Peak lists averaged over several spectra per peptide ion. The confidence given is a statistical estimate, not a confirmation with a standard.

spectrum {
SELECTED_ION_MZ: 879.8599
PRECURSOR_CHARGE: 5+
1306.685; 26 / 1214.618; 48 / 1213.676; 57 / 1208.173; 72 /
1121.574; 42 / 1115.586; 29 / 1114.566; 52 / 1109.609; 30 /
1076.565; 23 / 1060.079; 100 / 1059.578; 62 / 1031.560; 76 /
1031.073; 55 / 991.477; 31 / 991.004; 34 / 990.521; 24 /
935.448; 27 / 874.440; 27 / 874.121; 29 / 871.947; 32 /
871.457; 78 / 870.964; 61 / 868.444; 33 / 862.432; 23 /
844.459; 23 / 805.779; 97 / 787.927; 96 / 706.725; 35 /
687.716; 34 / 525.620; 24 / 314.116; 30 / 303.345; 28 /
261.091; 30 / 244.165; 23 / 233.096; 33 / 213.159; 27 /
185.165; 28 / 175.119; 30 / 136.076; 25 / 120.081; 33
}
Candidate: EMASQQGETMSGPLHIGLIPTVGPYLLPHIIPM(ox)LHQTFPK
Probability: 60%
Could also be: none
Annotated peaks:
244.165,y2
1114.566,y9
787.927,y13++
525.620,y13+++
844.459,y14++
1031.073,y17++
687.716,y17+++
1059.578,y18++
706.725,y18+++
1208.173,y21++
805.779,y21+++
261.091,b2
314.116,b3-H2O
233.096,a2
120.081,imm(F)
136.076,imm(Y)
1031.560,y17++ isotope
1060.079,y18++ isotope
1115.586,y9 isotope

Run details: Species: Escherichia coli. Fragmentation was carried out by HCD.